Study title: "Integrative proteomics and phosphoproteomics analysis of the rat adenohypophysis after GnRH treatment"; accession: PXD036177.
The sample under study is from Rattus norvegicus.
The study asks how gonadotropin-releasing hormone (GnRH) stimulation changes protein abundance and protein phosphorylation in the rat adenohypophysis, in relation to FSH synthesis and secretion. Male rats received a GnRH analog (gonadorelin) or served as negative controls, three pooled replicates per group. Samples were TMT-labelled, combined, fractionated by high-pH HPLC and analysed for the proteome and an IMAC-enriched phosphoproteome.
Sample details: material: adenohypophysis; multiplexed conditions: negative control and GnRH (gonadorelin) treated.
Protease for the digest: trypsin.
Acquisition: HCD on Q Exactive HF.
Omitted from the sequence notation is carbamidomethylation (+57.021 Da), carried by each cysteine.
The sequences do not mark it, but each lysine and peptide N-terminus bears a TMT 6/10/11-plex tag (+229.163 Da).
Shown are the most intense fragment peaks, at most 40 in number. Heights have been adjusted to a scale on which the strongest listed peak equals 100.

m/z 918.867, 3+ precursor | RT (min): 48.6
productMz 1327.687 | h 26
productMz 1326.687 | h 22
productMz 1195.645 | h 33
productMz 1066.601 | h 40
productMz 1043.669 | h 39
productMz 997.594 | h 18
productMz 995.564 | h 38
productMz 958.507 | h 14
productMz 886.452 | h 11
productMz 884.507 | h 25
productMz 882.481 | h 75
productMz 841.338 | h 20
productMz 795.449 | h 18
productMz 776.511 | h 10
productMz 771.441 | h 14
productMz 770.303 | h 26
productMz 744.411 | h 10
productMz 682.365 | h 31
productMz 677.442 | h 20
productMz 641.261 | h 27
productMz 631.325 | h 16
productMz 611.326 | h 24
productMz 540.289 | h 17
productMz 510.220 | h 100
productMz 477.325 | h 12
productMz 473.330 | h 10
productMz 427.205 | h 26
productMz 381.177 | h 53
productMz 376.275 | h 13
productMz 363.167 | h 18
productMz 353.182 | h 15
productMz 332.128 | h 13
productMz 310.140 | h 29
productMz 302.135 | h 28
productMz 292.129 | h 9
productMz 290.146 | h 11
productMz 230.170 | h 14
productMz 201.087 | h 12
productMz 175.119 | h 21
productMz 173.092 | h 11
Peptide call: HAAYVLLTGPASSDVPGLVSLTK
P(correct): 0.90
Mods: only the fixed ones; Monoisotopic mass: 2753.5733 Da; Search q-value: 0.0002; Order not fixed by the main ion series: H1-V5, T8-V15, P16-L18, S20-L21
Peak annotations: 376.275: y1, 477.325: y2, 677.442: y4, 776.511: y5, 1043.669: y8, 771.441: b5, 997.594: b7, 230.170: intact tag